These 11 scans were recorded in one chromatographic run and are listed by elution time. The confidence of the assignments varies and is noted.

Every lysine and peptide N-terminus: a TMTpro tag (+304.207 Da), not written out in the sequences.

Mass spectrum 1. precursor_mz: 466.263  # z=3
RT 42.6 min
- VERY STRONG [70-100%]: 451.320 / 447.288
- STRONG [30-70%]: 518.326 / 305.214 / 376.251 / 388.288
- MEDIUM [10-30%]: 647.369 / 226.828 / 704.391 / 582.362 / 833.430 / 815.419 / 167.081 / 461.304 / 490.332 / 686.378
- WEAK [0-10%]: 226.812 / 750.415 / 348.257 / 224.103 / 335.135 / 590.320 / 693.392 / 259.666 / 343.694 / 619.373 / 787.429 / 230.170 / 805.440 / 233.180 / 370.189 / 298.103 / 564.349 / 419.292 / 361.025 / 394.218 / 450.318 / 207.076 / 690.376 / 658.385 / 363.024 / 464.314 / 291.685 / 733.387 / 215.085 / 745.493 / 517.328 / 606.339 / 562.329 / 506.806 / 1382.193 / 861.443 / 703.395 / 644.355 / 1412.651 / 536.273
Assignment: AAAEGE(-h2o)MK
Certainty: fairly confident, 85%
PTMs: dehydration on E6
Share of listed intensity explained: 70%
What each peak is: 451.320 y1 | 447.288 b2 | 518.326 b3 | 305.214 whole tag | 376.251 b1 | 647.369 b4 | 704.391 b5 | 582.362 y2 | 815.419 b6 | 490.332 a3 | 686.378 b5-H2O | 750.415 y4 | 348.257 a1 | 693.392 y3 | 619.373 a4 | 787.429 a6 | 298.103 int. EGE(-h2o) | 564.349 y2-H2O | 419.292 a2 | 291.685 y2++ | 733.387 y4-NH3 | 861.443 y5-H2O

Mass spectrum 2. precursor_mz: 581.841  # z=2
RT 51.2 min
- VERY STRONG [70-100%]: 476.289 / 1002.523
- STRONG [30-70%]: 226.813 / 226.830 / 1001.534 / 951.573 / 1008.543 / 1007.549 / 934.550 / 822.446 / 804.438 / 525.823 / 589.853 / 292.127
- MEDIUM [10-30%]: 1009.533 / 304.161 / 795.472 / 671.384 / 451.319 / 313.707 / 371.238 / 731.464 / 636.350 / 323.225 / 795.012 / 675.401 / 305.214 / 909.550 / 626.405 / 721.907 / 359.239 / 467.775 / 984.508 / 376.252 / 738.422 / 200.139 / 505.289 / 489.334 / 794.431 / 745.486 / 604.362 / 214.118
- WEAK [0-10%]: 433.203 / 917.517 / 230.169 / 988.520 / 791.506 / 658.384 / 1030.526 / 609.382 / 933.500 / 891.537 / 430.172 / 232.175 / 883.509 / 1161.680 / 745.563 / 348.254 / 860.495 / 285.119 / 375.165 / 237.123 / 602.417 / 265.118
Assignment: AQ(deam)VAELAR
Certainty: leaning, 65%
Runners-up: ALEGELAR, doubtful, 5%
Different peptides fit this precursor.
What each peak is, taking the likeliest candidate: 804.438 b5 | 675.401 b4 | 305.214 whole tag | 359.239 y3 | 376.252 b1 | 505.289 b2 | 604.362 b3 | 917.517 b6 | 658.384 y6 | 348.254 a1

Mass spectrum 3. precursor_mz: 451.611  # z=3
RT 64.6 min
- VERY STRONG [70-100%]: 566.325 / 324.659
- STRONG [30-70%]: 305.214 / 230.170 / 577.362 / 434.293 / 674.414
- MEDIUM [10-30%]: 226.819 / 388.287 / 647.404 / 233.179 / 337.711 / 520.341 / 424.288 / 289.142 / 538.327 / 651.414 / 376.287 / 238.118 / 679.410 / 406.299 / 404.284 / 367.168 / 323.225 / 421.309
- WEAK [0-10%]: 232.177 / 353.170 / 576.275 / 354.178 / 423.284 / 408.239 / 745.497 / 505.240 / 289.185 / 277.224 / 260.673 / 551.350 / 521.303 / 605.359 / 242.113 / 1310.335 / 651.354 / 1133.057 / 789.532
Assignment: FNIPGS(-h2o)K
Certainty: fairly confident, 90%
PTMs: dehydration on S6
Share of listed intensity explained: 48%
What each peak is: 566.325 b2 | 305.214 whole tag | 577.362 y3 | 434.293 y1-NH3 | 674.414 y4 | 337.711 y4++ | 520.341 y2 | 424.288 a1 | 538.327 a2 | 651.414 a3 | 679.410 b3 | 289.185 y3++ | 260.673 y2++

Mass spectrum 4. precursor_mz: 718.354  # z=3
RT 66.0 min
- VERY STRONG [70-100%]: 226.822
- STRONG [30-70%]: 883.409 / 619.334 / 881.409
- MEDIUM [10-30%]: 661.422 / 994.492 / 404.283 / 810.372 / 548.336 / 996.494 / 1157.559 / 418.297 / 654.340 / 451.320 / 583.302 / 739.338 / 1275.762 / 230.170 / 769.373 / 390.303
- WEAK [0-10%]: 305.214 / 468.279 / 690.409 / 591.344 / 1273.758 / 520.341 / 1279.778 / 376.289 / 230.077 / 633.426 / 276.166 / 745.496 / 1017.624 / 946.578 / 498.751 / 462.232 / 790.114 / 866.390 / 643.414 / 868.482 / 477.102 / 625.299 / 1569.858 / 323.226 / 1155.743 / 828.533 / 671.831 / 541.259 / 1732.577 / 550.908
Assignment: YDAN(deam)NIYLAANYGETR
Certainty: fairly confident, 85%
Runners-up: YDANN(deam)IYLAANYGETR, doubtful, 10%
Too few site-determining ions to place the modification firmly.
PTMs: deamidation on N4
Share of listed intensity explained: 39%
What each peak is, taking the likeliest candidate: 883.409 b5 | 881.409 y8 | 994.492 y9 | 810.372 y7 | 996.494 b6 | 1157.559 y10 | 654.340 b3 | 583.302 b2 | 739.338 y6 | 769.373 b4 | 305.214 whole tag | 468.279 b1 | 276.166 y2 | 462.232 y4 | 866.390 b5-NH3 | 625.299 y5

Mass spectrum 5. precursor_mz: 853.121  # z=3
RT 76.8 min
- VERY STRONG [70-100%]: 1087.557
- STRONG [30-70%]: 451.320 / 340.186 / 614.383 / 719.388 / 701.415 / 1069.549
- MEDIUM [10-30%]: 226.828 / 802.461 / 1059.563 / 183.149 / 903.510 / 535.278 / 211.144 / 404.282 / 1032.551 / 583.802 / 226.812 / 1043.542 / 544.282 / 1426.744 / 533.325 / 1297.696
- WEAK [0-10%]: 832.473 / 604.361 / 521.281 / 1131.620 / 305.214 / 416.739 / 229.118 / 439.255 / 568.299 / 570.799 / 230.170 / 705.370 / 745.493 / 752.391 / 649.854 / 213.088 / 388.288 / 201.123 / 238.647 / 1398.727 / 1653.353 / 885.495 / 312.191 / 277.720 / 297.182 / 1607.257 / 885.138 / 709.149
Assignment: VEADLN(-nh3)GTPIEVETTSYK
Certainty: leaning, 70%
What each peak is: 1087.557 b8 | 451.320 y1 | 340.186 int. PIE | 614.383 y2 | 719.388 b4 | 701.415 y3 | 1069.549 b8-H2O | 802.461 y4 | 1059.563 a8 | 183.149 int. PI-CO | 903.510 y5 | 211.144 int. PI | 404.282 b1 | 1032.551 y6 | 1426.744 b11 | 533.325 b2 | 1297.696 b10 | 832.473 b5 | 604.361 b3 | 1131.620 y7 | 305.214 whole tag | 229.118 int. DL | 439.255 int. PIEV | 568.299 int. PIEVE | 201.123 int. DL-CO | 885.495 y5-H2O | 312.191 int. TPI

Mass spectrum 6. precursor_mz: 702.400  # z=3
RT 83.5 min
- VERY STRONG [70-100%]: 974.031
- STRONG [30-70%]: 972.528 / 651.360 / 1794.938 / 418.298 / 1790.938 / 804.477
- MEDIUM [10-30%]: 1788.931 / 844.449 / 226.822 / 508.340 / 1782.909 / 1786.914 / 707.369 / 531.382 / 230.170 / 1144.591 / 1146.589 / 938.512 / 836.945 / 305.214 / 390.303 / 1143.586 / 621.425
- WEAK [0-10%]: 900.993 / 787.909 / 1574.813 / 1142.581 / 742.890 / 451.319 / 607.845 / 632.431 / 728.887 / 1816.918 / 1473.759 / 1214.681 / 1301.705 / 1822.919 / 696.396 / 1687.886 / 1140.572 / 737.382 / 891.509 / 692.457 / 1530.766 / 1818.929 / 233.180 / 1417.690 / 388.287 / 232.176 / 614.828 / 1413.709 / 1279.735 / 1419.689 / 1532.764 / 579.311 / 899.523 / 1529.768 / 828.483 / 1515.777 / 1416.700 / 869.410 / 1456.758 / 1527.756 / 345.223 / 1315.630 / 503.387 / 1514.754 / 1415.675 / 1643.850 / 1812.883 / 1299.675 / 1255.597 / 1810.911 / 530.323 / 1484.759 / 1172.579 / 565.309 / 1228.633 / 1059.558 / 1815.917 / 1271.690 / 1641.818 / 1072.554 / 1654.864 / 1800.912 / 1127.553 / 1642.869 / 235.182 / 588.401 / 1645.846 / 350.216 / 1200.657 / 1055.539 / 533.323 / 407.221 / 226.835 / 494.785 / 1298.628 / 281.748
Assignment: unidentified

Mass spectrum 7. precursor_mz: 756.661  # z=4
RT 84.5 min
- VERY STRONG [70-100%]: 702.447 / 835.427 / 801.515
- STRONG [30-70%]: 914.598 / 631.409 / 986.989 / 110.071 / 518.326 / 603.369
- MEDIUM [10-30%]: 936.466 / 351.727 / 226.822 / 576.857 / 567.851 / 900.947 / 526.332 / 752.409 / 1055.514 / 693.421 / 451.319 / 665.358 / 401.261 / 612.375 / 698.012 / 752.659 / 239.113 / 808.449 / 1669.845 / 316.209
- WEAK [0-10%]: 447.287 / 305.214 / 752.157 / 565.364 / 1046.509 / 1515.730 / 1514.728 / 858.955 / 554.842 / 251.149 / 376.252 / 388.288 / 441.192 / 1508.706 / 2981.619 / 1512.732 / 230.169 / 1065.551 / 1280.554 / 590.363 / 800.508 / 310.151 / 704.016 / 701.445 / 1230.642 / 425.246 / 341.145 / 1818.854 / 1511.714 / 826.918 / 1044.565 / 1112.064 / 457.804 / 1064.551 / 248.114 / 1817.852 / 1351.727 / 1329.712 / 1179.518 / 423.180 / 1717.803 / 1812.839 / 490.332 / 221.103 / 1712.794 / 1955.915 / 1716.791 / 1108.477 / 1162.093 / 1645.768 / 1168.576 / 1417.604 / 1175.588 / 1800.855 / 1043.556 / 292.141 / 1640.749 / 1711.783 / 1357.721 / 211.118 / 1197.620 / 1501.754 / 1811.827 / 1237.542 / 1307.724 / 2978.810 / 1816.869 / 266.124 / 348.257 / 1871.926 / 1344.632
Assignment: AAAIAVIHTAMPAGDVWTIDQNK and a sodium ion in place of a proton (+21.982 Da), position not fixed by the fragments
Certainty: fairly confident, 90%
From protein: Fimbrial protein pilA (pilA, Q6MNG6)
What each peak is: 702.447 b5 | 835.427 y12++ | 801.515 b6 | 914.598 b7 | 631.409 b4 | 986.989 y15++ | 110.071 immonium H | 518.326 b3 | 603.369 b10-H2O++ | 936.466 y14++ | 576.857 b9++ | 567.851 b9-H2O++ | 900.947 y13++ | 526.332 b8++ | 752.409 precursor-NH3++++ | 1055.514 y16++ | 693.421 y3 | 451.319 y1 | 665.358 y8++ | 612.375 b10++ | 752.659 precursor-NH3++++ iso1 | 239.113 int. HT | 1669.845 y12 | 447.287 b2 | 305.214 whole tag | 752.157 precursor-H2O++++ | 565.364 y2 | 1046.509 y16-H2O++ | 251.149 int. IH | 376.252 b1 | 441.192 int. HTAM | 310.151 int. HTA | 704.016 y16+++ | 1230.642 y7 | 341.145 int. PAGD | 826.918 y12-NH3++ | 1044.565 y6 | 1112.064 y17++ | 1329.712 y8 | 490.332 a3 | 221.103 int. HT-H2O | 292.141 int. HTA-H2O | 211.118 int. HT-CO | 1501.754 y10 | 348.257 a1 | 1871.926 y14

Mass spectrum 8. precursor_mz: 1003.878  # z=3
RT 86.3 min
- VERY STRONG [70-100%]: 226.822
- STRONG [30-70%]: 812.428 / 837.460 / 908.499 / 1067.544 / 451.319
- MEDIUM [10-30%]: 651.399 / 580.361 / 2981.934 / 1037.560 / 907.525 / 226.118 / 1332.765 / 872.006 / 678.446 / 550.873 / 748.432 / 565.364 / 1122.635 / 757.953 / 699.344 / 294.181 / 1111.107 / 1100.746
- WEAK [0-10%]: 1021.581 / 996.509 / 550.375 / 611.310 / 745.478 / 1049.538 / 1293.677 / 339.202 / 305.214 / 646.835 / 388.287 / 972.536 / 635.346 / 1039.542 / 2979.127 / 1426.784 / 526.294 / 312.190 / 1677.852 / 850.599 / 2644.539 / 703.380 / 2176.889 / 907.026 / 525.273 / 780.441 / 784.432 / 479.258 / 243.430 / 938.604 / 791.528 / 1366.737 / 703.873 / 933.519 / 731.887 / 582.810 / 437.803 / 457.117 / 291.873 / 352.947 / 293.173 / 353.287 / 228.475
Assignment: M(ox)GW(kyn)LPSAPQLGTNPLTIAGEAEK
Certainty: fairly confident, 90%
PTMs: oxidation on M1 and oxidation to kynurenine on W3
Share of listed intensity explained: 51%
What each peak is: 812.428 b4 | 837.460 y5 | 908.499 y6 | 1067.544 b7 | 451.319 y1 | 651.399 y3 | 580.361 y2 | 226.118 int. PQ | 1332.765 y10 | 748.432 b4-CH4SO | 1122.635 y8 | 699.344 b3 | 294.181 int. PLT-H2O | 1021.581 y7 | 996.509 b6 | 611.310 int. PQLGTN | 1049.538 b7-H2O | 339.202 int. PQL | 305.214 whole tag | 635.346 b3-CH4SO | 312.190 int. PLT | 1677.852 b13 | 780.441 y4 | 784.432 a4

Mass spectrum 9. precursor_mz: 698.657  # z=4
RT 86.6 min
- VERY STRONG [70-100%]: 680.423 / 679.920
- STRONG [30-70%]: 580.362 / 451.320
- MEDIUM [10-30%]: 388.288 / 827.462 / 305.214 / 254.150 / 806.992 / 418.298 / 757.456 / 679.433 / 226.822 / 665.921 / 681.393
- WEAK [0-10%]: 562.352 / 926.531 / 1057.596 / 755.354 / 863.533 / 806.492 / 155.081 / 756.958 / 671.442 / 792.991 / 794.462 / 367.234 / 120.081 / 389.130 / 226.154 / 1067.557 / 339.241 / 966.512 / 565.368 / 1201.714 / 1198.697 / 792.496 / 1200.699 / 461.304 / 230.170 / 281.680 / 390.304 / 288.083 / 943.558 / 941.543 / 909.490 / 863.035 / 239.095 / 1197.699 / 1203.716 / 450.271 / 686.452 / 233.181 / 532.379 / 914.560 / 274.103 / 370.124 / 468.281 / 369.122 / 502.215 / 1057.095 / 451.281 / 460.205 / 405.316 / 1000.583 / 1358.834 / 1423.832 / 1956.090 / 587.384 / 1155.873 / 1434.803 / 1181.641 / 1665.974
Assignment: IFDFVKPGVITGDDVQ(deam)K
Certainty: confident, 99%
PTMs: deamidation on Q16
Share of listed intensity explained: 70%
What each peak is: 680.423 b6++ iso1 | 679.920 b6++ | 580.362 y2 | 451.320 y1 | 827.462 b4 | 305.214 whole tag | 254.150 int. PGV | 418.298 b1 | 679.433 y3 | 562.352 y2-H2O | 926.531 b5 | 806.492 b9++ | 155.081 int. PG | 756.958 b8++ | 794.462 y4 | 367.234 int. PGVI | 120.081 immonium F | 389.130 int. TGDD | 1067.557 y7 | 966.512 y6 | 565.368 b2 | 390.304 a1 | 288.083 int. GDD | 909.490 y5 | 863.035 b10++ | 686.452 int. VKPG | 532.379 int. VK | 274.103 int. TGD | 468.281 int. PGVIT | 1057.095 b14++ | 1358.834 b6 | 587.384 int. KPG

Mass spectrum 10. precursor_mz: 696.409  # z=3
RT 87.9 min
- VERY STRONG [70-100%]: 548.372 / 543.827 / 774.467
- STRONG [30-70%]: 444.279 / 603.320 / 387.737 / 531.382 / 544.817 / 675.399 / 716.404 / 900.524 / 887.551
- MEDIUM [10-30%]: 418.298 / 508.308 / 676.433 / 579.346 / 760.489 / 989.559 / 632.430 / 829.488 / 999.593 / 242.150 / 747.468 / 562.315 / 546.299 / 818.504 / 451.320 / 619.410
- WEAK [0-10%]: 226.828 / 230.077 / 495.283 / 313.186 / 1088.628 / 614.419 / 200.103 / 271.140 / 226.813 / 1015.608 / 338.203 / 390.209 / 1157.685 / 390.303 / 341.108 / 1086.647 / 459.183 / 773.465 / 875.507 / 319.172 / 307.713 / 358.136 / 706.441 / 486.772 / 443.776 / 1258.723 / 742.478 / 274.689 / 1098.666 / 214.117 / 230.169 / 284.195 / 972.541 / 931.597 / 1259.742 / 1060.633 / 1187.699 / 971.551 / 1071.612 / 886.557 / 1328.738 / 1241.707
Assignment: LITQN(deam)NVVAIIGGVASGR
Certainty: fairly confident, 90%
Runners-up: LITQNN(deam)VVAIIGGVASGR, doubtful, 5%
Too few site-determining ions to place the modification firmly.
PTMs: deamidation on N5
Share of listed intensity explained: 33%
From protein: Branched-chain amino acid ABC transporter, amino acid-binding protein (Bd3385, Q6MHZ9)
What each peak is, taking the likeliest candidate: 603.320 y7 | 531.382 b2 | 716.404 y8 | 900.524 y10 | 418.298 b1 | 760.489 b4 | 989.559 b6 | 632.430 b3 | 829.488 y9 | 999.593 y11 | 546.299 y6 | 313.186 int. NVV | 1088.628 b7 | 614.419 b3-H2O | 390.209 y4 | 390.303 a1 | 459.183 int. TQN(deam)N | 875.507 b5 | 319.172 y3 | 358.136 int. QN(deam)N | 1258.723 b9 | 742.478 b4-H2O | 1098.666 y12 | 214.117 int. GGV | 284.195 int. VAI | 1060.633 a7 | 1187.699 b8 | 971.551 b6-H2O | 1241.707 b9-NH3

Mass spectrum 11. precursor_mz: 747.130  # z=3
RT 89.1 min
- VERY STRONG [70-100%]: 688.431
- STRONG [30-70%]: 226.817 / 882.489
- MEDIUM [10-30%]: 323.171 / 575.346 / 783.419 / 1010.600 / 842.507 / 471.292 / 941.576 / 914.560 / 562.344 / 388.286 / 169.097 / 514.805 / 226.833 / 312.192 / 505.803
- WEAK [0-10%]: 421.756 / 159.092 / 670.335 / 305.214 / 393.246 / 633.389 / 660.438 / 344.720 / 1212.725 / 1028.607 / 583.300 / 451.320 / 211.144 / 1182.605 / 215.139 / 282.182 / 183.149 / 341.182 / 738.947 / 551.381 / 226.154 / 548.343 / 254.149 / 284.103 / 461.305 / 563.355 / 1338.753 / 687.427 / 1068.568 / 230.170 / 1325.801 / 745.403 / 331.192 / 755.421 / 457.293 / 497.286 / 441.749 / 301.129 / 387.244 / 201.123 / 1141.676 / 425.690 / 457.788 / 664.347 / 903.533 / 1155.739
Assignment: GVNLPGVSIALPALAE(-h2o)K
Certainty: fairly confident, 90%
PTMs: dehydration on E16
Share of listed intensity explained: 43%
What each peak is: 688.431 b4 | 575.346 b3 | 1010.600 b8-H2O | 842.507 b6 | 941.576 b7 | 914.560 y6 | 562.344 y2 | 305.214 whole tag | 633.389 y3 | 660.438 a4 | 1212.725 b10 | 1028.607 b8 | 451.320 y1 | 282.182 int. ALP | 341.182 int. PGVS | 254.149 int. PGV | 461.305 b2 | 1325.801 b11 | 1141.676 b9 | 457.788 y6++

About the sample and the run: Proteolytic enzyme: trypsin. The peptides were measured on Orbitrap Fusion Lumos.